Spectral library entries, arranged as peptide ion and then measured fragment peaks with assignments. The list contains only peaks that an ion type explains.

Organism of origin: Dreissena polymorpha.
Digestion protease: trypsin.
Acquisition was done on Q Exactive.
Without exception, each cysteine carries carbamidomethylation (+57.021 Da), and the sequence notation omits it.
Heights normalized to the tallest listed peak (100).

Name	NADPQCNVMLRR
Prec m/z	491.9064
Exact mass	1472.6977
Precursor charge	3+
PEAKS
m/z 112.087 (7) Imm-R-NH3
m/z 129.113 (2) Imm-R
m/z 133.043 (8) Imm-C(cam)
m/z 158.092 (30) a2
m/z 169.061 (13) b2-NH3
m/z 175.119 (42) y1
m/z 186.087 (19) b2
m/z 198.124 (3) int(PQ-CO)
m/z 226.117 (13) int(PQ)
m/z 284.086 (3) b3-NH3
m/z 301.116 (2) b3
m/z 314.191 (2) y2-NH3
m/z 391.871 (6) y9³⁺
m/z 394.733 (2) y6²⁺
m/z 427.277 (2) y3-NH3
m/z 474.746 (11) y7²⁺
m/z 530.262 (9) y8-NH3²⁺
m/z 538.774 (10) y8²⁺
m/z 558.316 (9) y4-NH3
m/z 575.338 (8) y4
m/z 578.788 (11) y9-NH3²⁺
m/z 587.303 (100) y9²⁺
m/z 644.809 (3) y10²⁺
m/z 674.400 (9) y5
m/z 788.464 (2) y6
m/z 931.447 (11) y7-NH3
m/z 1059.518 (2) y8-NH3
//
Probability: 0.99

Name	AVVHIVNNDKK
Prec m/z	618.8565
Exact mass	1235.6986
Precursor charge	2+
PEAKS
m/z 110.072 (54) Imm-H
m/z 129.102 (100) y1-H2O
m/z 143.118 (32) a2
m/z 147.112 (15) y1
m/z 171.113 (38) b2
m/z 223.156 (10) int(HI-CO)
m/z 237.134 (34) int(VH)
m/z 251.149 (9) int(HI)
m/z 275.207 (37) y2
m/z 379.241 (9) a4
m/z 407.237 (39) b4
m/z 484.271 (59) y8²⁺
m/z 520.327 (22) b5
m/z 533.801 (11) y9²⁺
m/z 717.380 (37) y6
m/z 812.464 (11) y7-H2O
m/z 830.466 (45) y7
m/z 967.530 (31) y8
//
Probability: 0.99

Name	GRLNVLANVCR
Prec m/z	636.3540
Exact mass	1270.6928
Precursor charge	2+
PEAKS
m/z 112.087 (17) Imm-R-NH3
m/z 133.043 (22) Imm-C(cam)
m/z 158.092 (10) y1-NH3
m/z 175.119 (100) y1
m/z 197.104 (27) b2-NH3
m/z 214.130 (16) b2
m/z 318.123 (9) y2-NH3
m/z 417.187 (5) y3-NH3
m/z 434.216 (25) y3
m/z 627.348 (6) prec-H2O²⁺
m/z 627.835 (9) prec-NH3²⁺
m/z 732.384 (32) y6
m/z 838.490 (24) b8
m/z 909.560 (6) a9
m/z 937.554 (6) b9
m/z 945.493 (21) y8
m/z 1058.581 (18) y9
m/z 1097.583 (7) b10
//
Probability: 0.99

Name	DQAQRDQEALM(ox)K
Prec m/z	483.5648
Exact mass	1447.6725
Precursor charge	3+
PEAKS
m/z 101.071 (5) Imm-Q
m/z 102.055 (5) Imm-E
m/z 112.087 (2) Imm-R-NH3
m/z 129.102 (100) y1-H2O
m/z 130.086 (15) y1-NH3
m/z 147.113 (19) y1
m/z 226.081 (4) b2-H2O
m/z 227.066 (8) b2-NH3
m/z 230.150 (17) y2-CH4SO
m/z 244.093 (15) b2
m/z 294.147 (10) y2
m/z 343.233 (2) y3-CH4SO
m/z 407.231 (5) y3
m/z 414.271 (7) y4-CH4SO
m/z 471.751 (2) y8-CH4SO²⁺
m/z 478.268 (2) y4
m/z 503.753 (2) y8²⁺
m/z 535.782 (4) y9-CH4SO²⁺
m/z 536.280 (4) y9-CH4SO²⁺ M+1
m/z 567.781 (2) y9²⁺
m/z 571.302 (16) y10-CH4SO²⁺
m/z 582.261 (1) b5-NH3
m/z 599.290 (2) b5
m/z 603.297 (8) y10²⁺
//
Probability: 0.99

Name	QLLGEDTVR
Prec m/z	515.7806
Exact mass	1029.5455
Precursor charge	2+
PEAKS
m/z 72.081 (10) Imm-V
m/z 74.060 (2) Imm-T
m/z 84.045 (17) Imm-E-H2O
m/z 86.097 (100) Imm-L/I
m/z 101.071 (15) a1
m/z 102.055 (10) Imm-E
m/z 112.087 (4) Imm-R-NH3
m/z 158.092 (6) y1-NH3
m/z 171.112 (1) int(LG)
m/z 173.128 (6) int(TV-CO)
m/z 175.119 (37) y1
m/z 187.071 (2) int(GE)
m/z 201.123 (2) int(TV)
m/z 214.155 (23) a2
m/z 224.139 (15) b2-H2O
m/z 225.123 (2) b2-NH3
m/z 242.148 (8) b2
m/z 257.160 (2) y2-NH3
m/z 274.186 (1) y2
m/z 338.206 (5) b3-NH3
m/z 375.235 (13) y3
m/z 490.262 (10) y4
m/z 506.777 (10) prec-H2O²⁺
m/z 619.302 (6) y5
m/z 658.317 (2) y6-H2O
m/z 676.325 (42) y6
m/z 772.386 (1) y7-NH3
m/z 789.409 (36) y7
m/z 902.496 (2) y8
//
Probability: 0.99

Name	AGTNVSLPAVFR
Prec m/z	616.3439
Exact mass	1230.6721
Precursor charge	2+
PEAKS
m/z 86.097 (13) Imm-L/I
m/z 87.056 (3) Imm-N
m/z 101.071 (2) a2
m/z 120.081 (5) Imm-F
m/z 129.066 (4) b2
m/z 141.066 (1) int(GT-H2O)
m/z 141.102 (1) int(PA-CO)
m/z 158.092 (2) y1-NH3
m/z 159.077 (3) int(GT)
m/z 169.097 (7) int(PA)
m/z 175.119 (12) y1
m/z 183.113 (5) int(SL-H2O)
m/z 186.124 (9) int(NV-CO)
m/z 198.087 (6) int(TN-H2O)
m/z 201.124 (7) int(SL)
m/z 212.103 (6) b3-H2O
m/z 214.119 (5) int(NV)
m/z 216.098 (10) int(TN)
m/z 230.114 (4) b3
m/z 255.109 (4) int(GTN-H2O)
m/z 268.163 (6) int(PAV)
m/z 273.121 (3) int(GTN)
m/z 297.156 (1) int(TNV-H2O)
m/z 305.163 (3) y2-NH3
m/z 315.165 (1) int(TNV)
m/z 322.188 (5) y2
m/z 326.147 (9) b4-H2O
m/z 327.127 (6) b4-NH3
m/z 369.213 (1) int(SLPA)
m/z 372.190 (1) int(GTNV)
m/z 404.229 (1) y3-NH3
m/z 415.230 (5) a5
m/z 421.253 (1) y3
m/z 425.215 (4) b5-H2O
m/z 426.201 (5) b5-NH3
m/z 443.227 (6) b5
m/z 492.292 (2) y4
m/z 513.234 (1) b6-NH3
m/z 572.315 (6) y5-NH3
m/z 589.346 (64) y5
m/z 702.432 (18) y6
m/z 772.435 (2) y7-NH3
m/z 789.461 (100) y7
m/z 870.518 (1) y8-H2O
m/z 888.529 (20) y8
m/z 985.545 (2) y9-NH3
m/z 1002.572 (11) y9
//
Probability: 0.99